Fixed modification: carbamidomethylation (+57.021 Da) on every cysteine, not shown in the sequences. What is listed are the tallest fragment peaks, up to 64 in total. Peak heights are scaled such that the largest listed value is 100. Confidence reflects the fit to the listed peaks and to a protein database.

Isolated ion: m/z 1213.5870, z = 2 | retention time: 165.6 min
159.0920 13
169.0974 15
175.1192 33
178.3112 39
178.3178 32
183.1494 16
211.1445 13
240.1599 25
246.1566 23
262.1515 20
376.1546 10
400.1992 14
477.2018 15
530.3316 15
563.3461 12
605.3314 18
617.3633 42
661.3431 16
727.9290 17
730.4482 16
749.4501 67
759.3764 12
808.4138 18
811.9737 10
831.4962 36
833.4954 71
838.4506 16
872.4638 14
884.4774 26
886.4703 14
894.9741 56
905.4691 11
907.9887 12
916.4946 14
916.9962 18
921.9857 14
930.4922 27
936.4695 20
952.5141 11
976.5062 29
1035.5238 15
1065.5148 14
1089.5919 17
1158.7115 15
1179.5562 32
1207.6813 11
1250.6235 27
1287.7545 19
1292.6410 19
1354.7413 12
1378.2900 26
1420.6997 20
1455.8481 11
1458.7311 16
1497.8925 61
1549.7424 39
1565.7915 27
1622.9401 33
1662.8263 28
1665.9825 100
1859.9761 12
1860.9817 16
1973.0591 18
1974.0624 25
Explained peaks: 175.12 y(1) +R, 262.15 y(2) +S, 661.34 y(5) +NWV, 808.41 y(6) +F, 936.47 y(7) +Q, 1065.51 y(8) +E, 1179.56 y(9) +N, 1292.64 y(10) +L, 1420.70 y(11) +Q, 1549.74 y(12) +E, 1662.83 y(13) +L, 376.15 b(3) +M[Oxidation]LN[Deamidated], 477.20 b(4) +T, 159.09 imm W
Proposed peptide: M[Oxidation]LN[Deamidated]TSSLLEQLNEQFNWVSR
Certainty: 98%
Lower-ranked matches: none in contention
Molecular formula: C105H164N28O36S | Theoretical neutral mass: 2425.1584 Da | Mass error: +0.4 ppm | Matched intensity: 20% | Cleavages seen: 13 of 19 | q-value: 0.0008 | From protein: Clusterin (CLU, P10909) | Measured neutral mass: 2425.159 Da

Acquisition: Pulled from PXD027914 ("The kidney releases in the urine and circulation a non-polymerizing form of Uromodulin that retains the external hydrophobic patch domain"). Sample from Homo sapiens. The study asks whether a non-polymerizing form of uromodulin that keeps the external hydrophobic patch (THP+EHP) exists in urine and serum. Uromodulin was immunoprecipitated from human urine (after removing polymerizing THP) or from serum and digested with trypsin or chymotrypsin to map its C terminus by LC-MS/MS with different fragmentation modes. Experimental condition: method: Orbitrap Fusion Lumos, trypsin digest, EThcD. Digestion: trypsin. Dissociation method: HCD.